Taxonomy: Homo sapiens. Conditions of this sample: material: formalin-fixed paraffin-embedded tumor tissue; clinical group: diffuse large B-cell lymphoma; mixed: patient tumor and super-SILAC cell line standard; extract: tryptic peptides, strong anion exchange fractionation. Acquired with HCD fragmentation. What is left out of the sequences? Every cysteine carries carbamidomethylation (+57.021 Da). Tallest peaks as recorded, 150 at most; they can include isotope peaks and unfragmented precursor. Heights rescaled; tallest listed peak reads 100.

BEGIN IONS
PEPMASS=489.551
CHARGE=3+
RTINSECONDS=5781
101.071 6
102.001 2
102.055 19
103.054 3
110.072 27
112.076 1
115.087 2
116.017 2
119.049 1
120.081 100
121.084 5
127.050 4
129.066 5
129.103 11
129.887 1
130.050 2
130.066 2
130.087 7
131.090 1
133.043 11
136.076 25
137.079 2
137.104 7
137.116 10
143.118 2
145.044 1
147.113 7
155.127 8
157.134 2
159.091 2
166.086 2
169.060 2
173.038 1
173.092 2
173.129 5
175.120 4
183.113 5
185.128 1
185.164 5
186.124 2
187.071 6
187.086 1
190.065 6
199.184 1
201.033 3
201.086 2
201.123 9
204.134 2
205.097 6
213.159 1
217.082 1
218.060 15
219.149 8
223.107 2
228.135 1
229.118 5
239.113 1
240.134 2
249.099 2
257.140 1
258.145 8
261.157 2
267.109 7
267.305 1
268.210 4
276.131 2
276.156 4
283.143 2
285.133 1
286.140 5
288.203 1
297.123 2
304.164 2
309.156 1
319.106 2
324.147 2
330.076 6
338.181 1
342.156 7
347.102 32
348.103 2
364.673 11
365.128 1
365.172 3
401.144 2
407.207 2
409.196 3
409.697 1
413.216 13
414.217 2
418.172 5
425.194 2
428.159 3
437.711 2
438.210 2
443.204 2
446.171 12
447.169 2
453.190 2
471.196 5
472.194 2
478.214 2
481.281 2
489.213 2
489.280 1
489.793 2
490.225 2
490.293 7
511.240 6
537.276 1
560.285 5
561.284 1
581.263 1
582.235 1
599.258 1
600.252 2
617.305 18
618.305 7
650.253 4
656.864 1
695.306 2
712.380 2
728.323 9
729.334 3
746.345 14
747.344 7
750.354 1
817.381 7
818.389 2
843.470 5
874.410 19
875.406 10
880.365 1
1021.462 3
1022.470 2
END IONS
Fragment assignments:
* 147.11 = y(1)
* 276.16 = y(2)
* 413.22 = y(3)
* 560.29 = y(4)
* 617.31 = y(5)
* 309.16 = y(5)++
* 746.35 = y(6)
* 817.38 = y(7)
* 409.20 = y(7)++
* 874.41 = y(8)
* 437.71 = y(8)++
* 511.24 = y(9)++
* 218.06 = b(2)
* 347.10 = b(3)
* 446.17 = b(4)
* 129.10 = y(1)-H2O
* 130.09 = y(1)-NH3
* 258.15 = y(2)-H2O
* 130.07 = y(2)-NH3++
* 364.67 = y(6)-H2O++
* 428.16 = b(4)-H2O
* 133.04 = a(1)
* 190.07 = a(2)
* 319.11 = a(3)
* 418.17 = a(4)
* 101.07 = int(GA-CO)
* 129.07 = int(GA)
* 169.06 = int(GE-H2O)
* 173.09 = int(AE-CO)
* 187.07 = int(GE)
* 201.09 = int(AE)
* 201.12 = int(EV-CO)
* 205.10 = int(FG)
* 229.12 = int(EV)
* 239.11 = int(HE-CO)
* 249.10 = int(HE-H2O)
* 257.14 = int(FH-CO)
* 267.11 = int(HE)
* 285.13 = int(FH)
* 286.14 = int(GEV)
* 304.16 = int(VFG)
* 342.16 = int(GFH)
* 471.20 = int(EGFH)
* 102.06 = imm E
* 110.07 = imm H
* 120.08 = imm F
* 121.08 = imm F isotope
* 131.09 = y(1)-NH3 isotope
* 348.10 = b(3) isotope
* 365.17 = y(6)-H2O++ isotope
* 409.70 = y(7)++ isotope
* 414.22 = y(3) isotope
* 438.21 = y(8)++ isotope
* 561.28 = y(4) isotope
* 618.31 = y(5) isotope
* 747.34 = y(6) isotope
* 818.39 = y(7) isotope
* 875.41 = y(8) isotope
Ranked matches: {"CGEVFGAEGFHEK": "99%"}
Chemical formula: C64H91N17O21S
Explained intensity: 69%
Bond coverage: 11 of 12
From protein: Leupaxin (LPXN, O60711)
Protein positions: 240-252
Order not shown by the fragments: C1-G2